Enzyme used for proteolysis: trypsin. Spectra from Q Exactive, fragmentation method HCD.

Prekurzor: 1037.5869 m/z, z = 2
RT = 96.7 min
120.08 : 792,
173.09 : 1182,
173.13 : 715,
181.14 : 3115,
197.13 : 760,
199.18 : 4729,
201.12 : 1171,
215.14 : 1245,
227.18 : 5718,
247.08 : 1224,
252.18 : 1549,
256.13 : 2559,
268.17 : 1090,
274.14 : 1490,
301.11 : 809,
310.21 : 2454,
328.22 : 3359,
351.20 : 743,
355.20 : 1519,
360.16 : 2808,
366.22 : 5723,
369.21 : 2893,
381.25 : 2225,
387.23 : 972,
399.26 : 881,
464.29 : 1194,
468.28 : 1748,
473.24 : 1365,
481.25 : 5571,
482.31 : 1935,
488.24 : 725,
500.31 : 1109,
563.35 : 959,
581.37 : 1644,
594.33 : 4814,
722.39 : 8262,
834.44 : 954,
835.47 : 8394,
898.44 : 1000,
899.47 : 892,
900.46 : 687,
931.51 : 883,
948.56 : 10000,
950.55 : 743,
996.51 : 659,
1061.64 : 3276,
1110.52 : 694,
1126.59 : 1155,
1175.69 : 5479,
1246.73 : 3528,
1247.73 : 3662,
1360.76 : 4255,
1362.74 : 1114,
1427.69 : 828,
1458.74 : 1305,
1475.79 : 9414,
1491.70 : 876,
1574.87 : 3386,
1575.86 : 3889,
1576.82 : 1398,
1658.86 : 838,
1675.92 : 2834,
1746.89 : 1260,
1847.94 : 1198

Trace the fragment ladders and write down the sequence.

A precursor at m/z 1037.5869 with charge 2+ means a neutral mass of 2073.159 Da.

y ladder from the C-terminus, baseline water + proton = 19.018:
y1 181.14: +162.12 = R(+6.02)
y2 252.18: +71.04 = A
y3 366.22: +114.04 = N
y4 481.25: +115.03 = D
y5 594.33: +113.08 = L/I
y6 722.39: +128.06 = Q
y7 835.47: +113.08 = L/I
y8 948.56: +113.09 = L/I
y9 1061.64: +113.08 = L/I
y10 1175.69: +114.05 = N
y11 1246.73: +71.04 = A
y12 1360.76: +114.03 = N
y13 1475.79: +115.03 = D
y14 1574.87: +99.08 = V
y15 1675.92: +101.05 = T
What is left from the last y ion to MH+: 398.25 = an unresolved gap

The b series goes from the N-terminus, and its starting value is a proton (1.007):
b2 227.18: +226.17 = maybe L/I + L/I
b3 328.22: +101.04 = T
b4 399.26: +71.04 = A
b5 500.31: +101.05 = T

Partial sequence: [226.17 Da]TATVDNANLLLQLDNAR[+6.0201]. L stands for leucine or isoleucine, which have the same mass.

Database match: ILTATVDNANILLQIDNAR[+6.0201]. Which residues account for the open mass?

226.17 Da is IL, whose residues add up to 226.168.
Whole peptide: calculated 2073.153 Da, measured 2073.159.

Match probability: 0.99
Ion assignments: 181.14 y1, 252.18 y2, 366.22 y3, 481.25 y4, 594.33 y5, 722.39 y6, 835.47 y7, 948.56 y8, 1061.64 y9, 1175.69 y10, 1246.73 y11, 1360.76 y12, 1475.79 y13, 1574.87 y14, 1675.92 y15, 227.18 b2, 328.22 b3, 399.26 b4, 500.31 b5, 310.21 b3-H2O, 381.25 b4-H2O, 581.37 b6-H2O, 996.51 b10-NH3, 199.18 a2, 173.09 internal-TA, 173.13 internal-TV-CO, 197.13 internal-LT-H2O, 201.12 internal-TV, 215.14 internal-LT, 256.13 internal-TAT-H2O, 274.14 internal-TAT, 301.11 internal-DNA, 387.23 internal-LTAT, 1247.73 y11 iso1, 1575.86 y14 iso1